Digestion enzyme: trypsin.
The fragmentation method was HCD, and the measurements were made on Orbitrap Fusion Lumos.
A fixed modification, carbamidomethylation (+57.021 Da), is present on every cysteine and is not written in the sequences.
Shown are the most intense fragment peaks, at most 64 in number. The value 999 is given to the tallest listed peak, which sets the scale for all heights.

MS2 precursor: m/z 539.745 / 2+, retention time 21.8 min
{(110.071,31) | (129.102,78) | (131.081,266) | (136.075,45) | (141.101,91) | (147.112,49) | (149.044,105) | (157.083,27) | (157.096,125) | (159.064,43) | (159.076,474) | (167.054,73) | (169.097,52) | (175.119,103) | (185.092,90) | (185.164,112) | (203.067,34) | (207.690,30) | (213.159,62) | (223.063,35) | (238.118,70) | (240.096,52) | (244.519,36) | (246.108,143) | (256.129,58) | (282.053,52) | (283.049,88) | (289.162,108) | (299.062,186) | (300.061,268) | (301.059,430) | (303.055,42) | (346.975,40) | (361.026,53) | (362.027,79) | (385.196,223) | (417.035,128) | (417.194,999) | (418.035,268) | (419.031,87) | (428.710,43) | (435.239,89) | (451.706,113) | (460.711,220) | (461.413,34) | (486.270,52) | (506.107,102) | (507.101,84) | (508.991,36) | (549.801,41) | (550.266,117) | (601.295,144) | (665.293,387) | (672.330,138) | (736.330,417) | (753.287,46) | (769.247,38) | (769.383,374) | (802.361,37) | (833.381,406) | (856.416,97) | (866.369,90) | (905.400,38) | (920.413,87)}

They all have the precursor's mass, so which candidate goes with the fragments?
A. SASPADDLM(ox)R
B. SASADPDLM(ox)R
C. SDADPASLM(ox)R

Choose A, SASPADDLM(ox)R. Matched b and y ion counts: 11 for A, 9 for B and 3 for C.

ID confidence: 0.99
Peak labels: 175.119 (y_1) | 435.239 (y_3) | 550.266 (y_4) | 665.293 (y_5) | 736.330 (y_6) | 833.381 (y_7) | 417.194 (y_7²⁺) | 920.413 (y_8) | 460.711 (y_8²⁺) | 159.076 (b_2) | 246.108 (b_3) | 486.270 (y_4-CH4SO) | 601.295 (y_5-CH4SO) | 672.330 (y_6-CH4SO) | 769.383 (y_7-CH4SO) | 385.196 (y_7-CH4SO²⁺) | 856.416 (y_8-CH4SO) | 428.710 (y_8-CH4SO²⁺) | 451.706 (y_8-H2O²⁺) | 131.081 (a_2) | 141.101 (PA-CO internal) | 157.096 (SP-CO internal) | 169.097 (PA internal) | 185.092 (SP internal) | 238.118 (ASP-H2O internal) | 256.129 (ASP internal)